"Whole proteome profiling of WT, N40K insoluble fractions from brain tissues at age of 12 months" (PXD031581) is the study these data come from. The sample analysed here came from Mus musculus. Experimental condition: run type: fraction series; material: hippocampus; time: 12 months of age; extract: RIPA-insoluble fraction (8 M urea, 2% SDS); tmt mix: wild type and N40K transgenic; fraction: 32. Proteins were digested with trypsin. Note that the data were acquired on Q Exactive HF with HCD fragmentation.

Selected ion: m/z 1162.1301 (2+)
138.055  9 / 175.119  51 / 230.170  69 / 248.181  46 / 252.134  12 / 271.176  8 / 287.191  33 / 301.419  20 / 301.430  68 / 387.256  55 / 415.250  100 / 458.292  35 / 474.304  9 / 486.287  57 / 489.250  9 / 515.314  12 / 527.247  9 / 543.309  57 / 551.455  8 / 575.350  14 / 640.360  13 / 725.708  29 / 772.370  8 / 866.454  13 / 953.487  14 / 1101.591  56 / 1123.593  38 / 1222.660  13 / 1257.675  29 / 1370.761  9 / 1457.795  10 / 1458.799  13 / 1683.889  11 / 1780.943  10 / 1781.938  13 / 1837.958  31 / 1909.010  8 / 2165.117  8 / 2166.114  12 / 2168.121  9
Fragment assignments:
  175.119 y1
  474.304 y4
  575.350 y5
  1101.591 y10
  1257.675 y12
  1370.761 y13
  1457.795 y14
  1683.889 y16
  1780.943 y17
  1837.958 y18
  1909.010 y19
  287.191 b1
  415.250 b2
  486.287 b3
  543.309 b4
  640.360 b5
  866.454 b7
  953.487 b8
  1123.593 b10
  1222.660 b11
  271.176 y2-NH3
  387.256 a2
  458.292 a3
  515.314 a4
  252.134 internal-GPP
  527.247 internal-PTAQE
  230.170 cleaved tag
  1458.799 y14 13C
  1781.938 y17 13C
Candidate peptides:
1. [TMT6plex]-GQAGPPESLGVPTAQETSVLR - near certain
Calculated monoisotopic mass: 2322.2382 Da
Precursor error: +3.2 ppm
Intensity explained: 78%
Bonds covered: 13 of 20
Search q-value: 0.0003
Source protein: Nuclear receptor corepressor 2 (Ncor2, F8VQL9)
Protein's organism: Mus musculus
Measured neutral mass: 2322.246 Da
Order taken from the database: P6-E7, P12-E16, S18-L20